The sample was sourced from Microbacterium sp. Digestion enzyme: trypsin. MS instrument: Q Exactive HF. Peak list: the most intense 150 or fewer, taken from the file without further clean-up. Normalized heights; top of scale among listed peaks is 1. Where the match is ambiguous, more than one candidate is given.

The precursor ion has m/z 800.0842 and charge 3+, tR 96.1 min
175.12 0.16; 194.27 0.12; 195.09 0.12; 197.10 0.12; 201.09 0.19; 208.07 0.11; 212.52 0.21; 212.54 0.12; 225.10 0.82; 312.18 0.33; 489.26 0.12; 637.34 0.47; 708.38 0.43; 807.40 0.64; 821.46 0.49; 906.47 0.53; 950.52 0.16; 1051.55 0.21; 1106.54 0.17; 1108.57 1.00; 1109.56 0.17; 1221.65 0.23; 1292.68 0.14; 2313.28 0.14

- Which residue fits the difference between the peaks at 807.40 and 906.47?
  The gap is 99.07, which matches valine (V), residue mass 99.07.

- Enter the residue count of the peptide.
  23 residues.

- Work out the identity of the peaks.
  y1 +R (175.12); y2 +H (312.18); y5 +PVE (637.34); y6 +A (708.38); y7 +I (821.46); y8 +E (950.52); y9 +T (1051.55); y10 +G (1108.57); y11 +L (1221.65); y12 +A (1292.68); b2 +SH (225.10); b8 (807.40); b9 +V (906.47); b10²⁺ +A (489.26); b11 +E (1106.54); a2 (197.10); AE internal (201.09)

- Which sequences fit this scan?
  * SHPELTAAVAEALGTEIAPVEHR	high

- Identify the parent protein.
  Ribose-phosphate diphosphokinase (NMQ05_06000, A0ACD4B9B2, Microbacterium maritypicum), residues 35 to 57.

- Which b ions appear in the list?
  b2, b8, b9, b10 and b11.

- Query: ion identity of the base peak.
  m/z 1108.57 is due to y10, that is, the last 10 residues (GTEIAPVEHR), charge 1+.

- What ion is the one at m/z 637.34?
  The m/z 637.34 peak is y5, meaning the last 5 residues (PVEHR), charge 1+.